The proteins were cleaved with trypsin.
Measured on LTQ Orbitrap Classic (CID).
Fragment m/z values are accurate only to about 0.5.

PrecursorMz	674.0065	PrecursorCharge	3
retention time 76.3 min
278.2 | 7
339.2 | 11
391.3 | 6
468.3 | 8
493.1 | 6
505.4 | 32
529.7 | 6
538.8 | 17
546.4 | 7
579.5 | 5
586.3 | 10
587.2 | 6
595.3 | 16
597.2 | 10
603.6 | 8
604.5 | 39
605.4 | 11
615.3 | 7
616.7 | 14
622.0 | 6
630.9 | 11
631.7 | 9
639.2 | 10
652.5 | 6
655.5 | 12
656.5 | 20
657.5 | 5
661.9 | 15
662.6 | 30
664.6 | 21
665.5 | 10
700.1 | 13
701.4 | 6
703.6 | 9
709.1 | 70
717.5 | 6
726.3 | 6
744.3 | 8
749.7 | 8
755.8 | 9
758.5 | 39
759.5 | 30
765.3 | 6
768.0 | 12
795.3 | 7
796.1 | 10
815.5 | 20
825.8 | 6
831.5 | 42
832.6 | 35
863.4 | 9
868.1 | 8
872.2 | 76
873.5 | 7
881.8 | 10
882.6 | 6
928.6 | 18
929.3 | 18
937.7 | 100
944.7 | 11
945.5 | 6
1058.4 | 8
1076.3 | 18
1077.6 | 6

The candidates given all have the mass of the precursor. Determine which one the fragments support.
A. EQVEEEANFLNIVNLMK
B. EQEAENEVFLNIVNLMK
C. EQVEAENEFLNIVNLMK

It is A, EQVEEEANFLNIVNLMK. b and y ions matched: 19 for A, 14 for B and 14 for C.

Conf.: secure, 99%
Matched peaks:
278.2  y2
339.2  b3-H2O
391.3  y3
468.3  b4-H2O
505.4  y4
538.8  b9(2+)
546.4  y9(2+)
586.3  b10-H2O(2+) or y5-H2O
595.3  b10(2+)
603.6  y10(2+)
604.5  y5
605.4  y5 iso1
615.3  b5
639.2  y11(2+)
652.5  b11(2+)
700.1  b12-H2O(2+)
703.6  y12(2+)
709.1  b12(2+)
717.5  y6
726.3  b6-H2O
744.3  b6
749.7  b13-H2O(2+)
758.5  b13(2+)
768.0  y13(2+)
815.5  b7 or b14(2+)
831.5  y7
872.2  b15(2+)
881.8  y15(2+)
928.6  b16-H2O(2+)
929.3  b8
937.7  b16(2+)
944.7  y8
1058.4  b9-H2O
1076.3  b9